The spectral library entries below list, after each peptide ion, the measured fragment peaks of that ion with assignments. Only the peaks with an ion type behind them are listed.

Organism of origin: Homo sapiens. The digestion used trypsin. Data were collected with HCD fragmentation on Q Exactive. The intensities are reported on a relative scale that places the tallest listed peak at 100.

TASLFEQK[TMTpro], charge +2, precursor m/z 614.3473
101.071 9 immonium Q
120.081 55 immonium F
145.097 32 a2
173.092 52 b2
173.128 28 int(SL-28)
201.123 24 int(SL)
232.129 4 a3
233.164 15 int(LF-28)
242.113 87 b3-18
249.123 16 int(FE-28)
260.124 63 b3
261.159 11 int(LF)
277.118 25 int(FE)
305.214 10 tag ion
330.180 5 int(SLF-18)
345.213 11 a4
348.191 9 int(SLF)
355.197 38 b4-18
373.207 12 b4
451.319 100 y1
477.233 4 int(SLFE)
502.265 6 b5-18
520.275 4 b5
561.367 7 y2-18
562.350 24 y2-17
579.377 67 y2
631.306 4 b6-18
690.410 17 y3-18
708.420 68 y3
855.488 47 y4
Chance of being right: 0.99